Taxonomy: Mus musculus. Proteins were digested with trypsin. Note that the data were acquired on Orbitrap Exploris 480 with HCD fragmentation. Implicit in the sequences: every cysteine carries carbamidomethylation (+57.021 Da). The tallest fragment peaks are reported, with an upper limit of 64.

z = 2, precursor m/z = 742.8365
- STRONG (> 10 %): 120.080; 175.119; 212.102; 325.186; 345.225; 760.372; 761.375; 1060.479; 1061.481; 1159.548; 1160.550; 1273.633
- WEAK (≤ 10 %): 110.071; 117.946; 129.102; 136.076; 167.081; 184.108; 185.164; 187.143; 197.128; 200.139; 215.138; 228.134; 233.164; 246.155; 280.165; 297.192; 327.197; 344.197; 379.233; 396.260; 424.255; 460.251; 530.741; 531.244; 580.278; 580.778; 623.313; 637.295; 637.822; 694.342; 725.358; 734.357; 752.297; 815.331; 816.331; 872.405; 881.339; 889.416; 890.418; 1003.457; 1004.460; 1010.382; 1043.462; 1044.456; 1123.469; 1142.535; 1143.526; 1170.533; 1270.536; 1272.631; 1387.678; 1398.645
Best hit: LTFLEEDSQSCR
Certainty: 90%
Modified residues: only the fixed ones; Elemental formula: C61H97N17O24S; Intensity explained: 10%; Backbone bonds with an ion: 6 of 11; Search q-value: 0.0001; From protein: MMS19 nucleotide excision repair protein homolog (Mms19, Q9D071); Measured neutral mass: 1483.658 Da; Stretches of unproven order: L1-T2, D7-C11
Identified fragments: 120.08: imm F; 175.12: y1; 187.14: a2; 197.13: b2-H2O; 215.14: b2; 344.20: b3-H2O; 752.30: y6; 881.34: y7; 1010.38: y8; 1123.47: y9; 1270.54: y10